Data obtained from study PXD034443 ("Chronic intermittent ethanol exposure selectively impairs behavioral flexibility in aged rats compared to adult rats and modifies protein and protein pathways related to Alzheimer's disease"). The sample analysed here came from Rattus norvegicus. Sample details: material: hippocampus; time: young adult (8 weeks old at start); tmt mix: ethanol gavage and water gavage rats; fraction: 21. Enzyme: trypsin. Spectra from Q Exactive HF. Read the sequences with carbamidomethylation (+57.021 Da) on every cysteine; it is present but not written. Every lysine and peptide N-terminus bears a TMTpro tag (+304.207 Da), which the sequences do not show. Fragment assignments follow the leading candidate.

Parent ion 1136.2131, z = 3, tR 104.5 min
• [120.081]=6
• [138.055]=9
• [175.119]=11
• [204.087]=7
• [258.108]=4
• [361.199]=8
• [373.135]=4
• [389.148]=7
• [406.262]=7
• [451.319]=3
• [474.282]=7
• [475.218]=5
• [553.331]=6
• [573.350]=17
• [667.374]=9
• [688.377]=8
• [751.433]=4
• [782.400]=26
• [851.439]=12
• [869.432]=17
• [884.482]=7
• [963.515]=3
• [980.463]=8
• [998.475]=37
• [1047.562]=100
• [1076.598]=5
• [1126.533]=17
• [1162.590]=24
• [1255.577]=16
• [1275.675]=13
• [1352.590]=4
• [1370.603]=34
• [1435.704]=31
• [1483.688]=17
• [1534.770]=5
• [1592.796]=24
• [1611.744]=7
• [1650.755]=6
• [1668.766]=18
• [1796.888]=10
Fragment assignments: y8 at 1047.56; b6 at 998.48; b9 at 1370.60; y11 at 1435.70; b4 at 782.40; y9 at 1162.59; b12 at 1668.77; b10 at 1483.69; b5 at 869.43; b7 at 1126.53; y4 at 573.35; b8 at 1255.58; y10 at 1275.68; y6 at 851.44; y1 at 175.12; b3 at 667.37; b6-H2O at 980.46; y5 at 688.38; y2 at 361.20; b11 at 1611.74; b1 at 406.26; int. CLD at 389.15; y3 at 474.28; b2 at 553.33; b12-H2O at 1650.76; Imm-F at 120.08; y12 at 1534.77; int. DPVY at 475.22; b9-H2O at 1352.59; int. QED at 373.14; int. EQ at 258.11
First choice: TFNDSEQEDLQGFGVCLDPVYDVLWR
Match confidence: very strong, 99%
Molecular formula: C146[13C]7H225N35[15N]2O49S
Matched intensity: 87%
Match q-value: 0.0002